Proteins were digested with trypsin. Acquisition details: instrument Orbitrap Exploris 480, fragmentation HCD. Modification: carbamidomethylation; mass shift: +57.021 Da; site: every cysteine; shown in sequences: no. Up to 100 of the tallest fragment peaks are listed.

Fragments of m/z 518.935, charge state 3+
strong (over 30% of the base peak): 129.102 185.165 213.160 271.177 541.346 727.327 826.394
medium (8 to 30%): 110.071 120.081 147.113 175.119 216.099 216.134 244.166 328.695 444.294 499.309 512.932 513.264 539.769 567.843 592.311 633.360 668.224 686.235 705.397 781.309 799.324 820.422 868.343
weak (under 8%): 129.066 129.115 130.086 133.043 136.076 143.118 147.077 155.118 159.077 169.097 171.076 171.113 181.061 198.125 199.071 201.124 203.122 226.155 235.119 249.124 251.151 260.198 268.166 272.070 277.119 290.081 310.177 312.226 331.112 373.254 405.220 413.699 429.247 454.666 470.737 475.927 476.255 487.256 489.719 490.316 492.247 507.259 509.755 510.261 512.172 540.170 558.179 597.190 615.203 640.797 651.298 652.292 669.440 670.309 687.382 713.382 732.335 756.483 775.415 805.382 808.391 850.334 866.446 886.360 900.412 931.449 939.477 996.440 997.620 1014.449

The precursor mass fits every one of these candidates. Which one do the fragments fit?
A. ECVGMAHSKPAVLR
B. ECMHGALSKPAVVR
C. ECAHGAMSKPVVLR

Option B.

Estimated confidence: 0.99
Assigned peaks: 110.071: immonium H, 129.115: immonium R, 133.043: immonium C(cam), 175.119: y1, 268.166: internal PAV, 271.177: y5^2, 272.070: b2-H2O, 290.081: b2, 373.254: y3, 444.294: y4, 499.309: y10^2, 512.932: prec-H2O^3, 513.264: prec-NH3^3, 540.170: b4-H2O, 541.346: y5, 558.179: b4, 567.843: y11^2, 597.190: b5-H2O, 615.203: b5, 633.360: y12^2, 668.224: b6-H2O, 669.440: y6, 686.235: b6, 713.382: y13^2, 756.483: y7, 781.309: b7-H2O, 799.324: b7, 868.343: b8-H2O, 886.360: b8, 996.440: b9-H2O, 997.620: y10, 1014.449: b9